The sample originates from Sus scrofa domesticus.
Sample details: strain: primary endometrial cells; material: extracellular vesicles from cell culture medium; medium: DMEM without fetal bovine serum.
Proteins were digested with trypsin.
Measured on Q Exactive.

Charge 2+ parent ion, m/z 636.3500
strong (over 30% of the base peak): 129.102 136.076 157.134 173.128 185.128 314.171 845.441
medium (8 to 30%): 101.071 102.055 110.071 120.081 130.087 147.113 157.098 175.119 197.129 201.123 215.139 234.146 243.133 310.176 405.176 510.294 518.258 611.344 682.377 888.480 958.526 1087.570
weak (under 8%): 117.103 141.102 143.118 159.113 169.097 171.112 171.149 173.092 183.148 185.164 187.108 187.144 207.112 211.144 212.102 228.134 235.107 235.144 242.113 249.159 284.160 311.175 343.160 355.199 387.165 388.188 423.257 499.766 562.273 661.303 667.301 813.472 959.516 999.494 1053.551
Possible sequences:
1. ALEIYATSIYK (99%)
Molecular formula: C60H94N12O18
Precursor error: +3.6 ppm
Backbone bonds with an ion: 9 of 10
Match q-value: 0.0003
Residues whose order the peaks leave open: A1-L2
Labelled peaks: 102.055 -> imm(E); 129.102 -> y1-H2O; 130.087 -> y1-NH3; 136.076 -> imm(Y); 147.113 -> y1; 157.134 -> a2; 173.092 -> int. AT; 173.128 -> int. SI-CO; 185.128 -> b2; 201.123 -> int. SI; 207.112 -> int. YA-CO; 215.139 -> int. LE-CO; 235.107 -> int. YA; 243.133 -> int. LE; 310.176 -> y2; 314.171 -> b3; 423.257 -> y3; 510.294 -> y4; 611.344 -> y5; 682.377 -> y6; 845.441 -> y7; 958.526 -> y8; 1087.570 -> y9